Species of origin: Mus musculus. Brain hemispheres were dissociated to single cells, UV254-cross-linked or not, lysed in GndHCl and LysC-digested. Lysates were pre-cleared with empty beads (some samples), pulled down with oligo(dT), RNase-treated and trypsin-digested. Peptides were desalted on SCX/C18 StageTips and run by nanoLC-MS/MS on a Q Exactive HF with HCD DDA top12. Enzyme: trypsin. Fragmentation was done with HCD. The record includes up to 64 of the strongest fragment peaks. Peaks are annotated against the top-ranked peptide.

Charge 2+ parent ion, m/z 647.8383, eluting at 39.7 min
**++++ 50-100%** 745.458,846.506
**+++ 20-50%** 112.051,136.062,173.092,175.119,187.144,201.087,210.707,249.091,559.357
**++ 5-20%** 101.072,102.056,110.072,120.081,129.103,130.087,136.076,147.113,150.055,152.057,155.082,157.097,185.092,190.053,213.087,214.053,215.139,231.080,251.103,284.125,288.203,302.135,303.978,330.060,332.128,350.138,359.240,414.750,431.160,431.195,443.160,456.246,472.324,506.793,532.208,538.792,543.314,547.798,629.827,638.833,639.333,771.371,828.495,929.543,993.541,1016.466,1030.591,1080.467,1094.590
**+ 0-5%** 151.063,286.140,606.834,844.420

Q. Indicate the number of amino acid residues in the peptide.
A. Residue count: 12.

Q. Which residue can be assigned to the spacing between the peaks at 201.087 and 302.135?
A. The spacing of 101.048 matches threonine (T), whose residue mass is 101.048.

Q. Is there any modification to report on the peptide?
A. Yes, the peptide has oxidation on M4.

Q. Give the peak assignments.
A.
- 175.119: y1
- 288.203: y2
- 359.240: y3
- 472.324: y4
- 559.357: y5
- 745.458: y7
- 846.506: y8
- 993.541: y9
- 1094.590: y10
- 547.798: y10++
- 201.087: b2
- 302.135: b3
- 828.495: y8-H2O
- 414.750: y8-H2O++
- 929.543: y9-CH4SO
- 1030.591: y10-CH4SO
- 538.792: y10-H2O++
- 284.125: b3-H2O
- 431.160: b4-H2O
- 532.208: b5-H2O
- 173.092: a2
- 638.833: precursor-H2O++
- 231.080: TM[Oxidation]-H2O internal
- 249.091: TM[Oxidation] internal
- 332.128: TM[Oxidation]T-H2O internal
- 350.138: TM[Oxidation]T internal
- 102.056: imm(E)
- 639.333: precursor-H2O++ isotope

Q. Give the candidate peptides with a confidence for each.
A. AETM[Oxidation]TVSSLAIR (0.99)